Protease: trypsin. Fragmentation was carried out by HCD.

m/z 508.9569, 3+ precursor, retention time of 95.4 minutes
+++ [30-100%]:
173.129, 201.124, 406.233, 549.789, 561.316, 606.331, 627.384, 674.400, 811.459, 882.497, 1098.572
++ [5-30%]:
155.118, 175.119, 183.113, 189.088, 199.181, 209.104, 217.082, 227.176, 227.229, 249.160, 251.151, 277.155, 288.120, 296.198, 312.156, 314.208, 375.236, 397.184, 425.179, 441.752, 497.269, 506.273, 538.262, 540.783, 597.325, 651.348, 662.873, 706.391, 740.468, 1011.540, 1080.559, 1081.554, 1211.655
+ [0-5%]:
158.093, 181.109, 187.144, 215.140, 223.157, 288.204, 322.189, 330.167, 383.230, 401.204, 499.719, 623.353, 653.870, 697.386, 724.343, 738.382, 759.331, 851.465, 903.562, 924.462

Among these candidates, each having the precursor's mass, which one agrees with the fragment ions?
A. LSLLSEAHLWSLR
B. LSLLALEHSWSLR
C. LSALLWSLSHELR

Pick A, LSLLSEAHLWSLR. Per candidate, the matched b and y ions number 20 for A, 13 for B and 5 for C.

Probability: 0.99
Fragment matches:
* 158.093 = y1-NH3
* 173.129 = a2
* 175.119 = y1
* 181.109 = int AH-CO
* 183.113 = b2-H2O
* 189.088 = int SE-CO
* 199.181 = int LL-CO
* 201.124 = b2
* 209.104 = int AH
* 217.082 = int SE
* 223.157 = int HL-CO
* 227.176 = int LL
* 251.151 = int HL
* 288.120 = int SEA
* 288.204 = y2
* 296.198 = b3-H2O
* 312.156 = int LSE-H2O
* 314.208 = b3
* 322.189 = int AHL
* 330.167 = int LSE
* 375.236 = y3
* 401.204 = int LSEA
* 406.233 = y6^2
* 425.179 = int SEAH
* 441.752 = y7^2
* 497.269 = y8-H2O^2
* 506.273 = y8^2
* 540.783 = y9-H2O^2
* 549.789 = y9^2
* 561.316 = y4
* 597.325 = y10-H2O^2
* 606.331 = y10^2
* 653.870 = y11-H2O^2
* 662.873 = y11^2
* 674.400 = y5
* 697.386 = y12-H2O^2
* 706.391 = y12^2
* 811.459 = y6
* 851.465 = b8
* 882.497 = y7
* 1011.540 = y8
* 1080.559 = y9-H2O
* 1081.554 = y9-NH3
* 1098.572 = y9
* 1211.655 = y10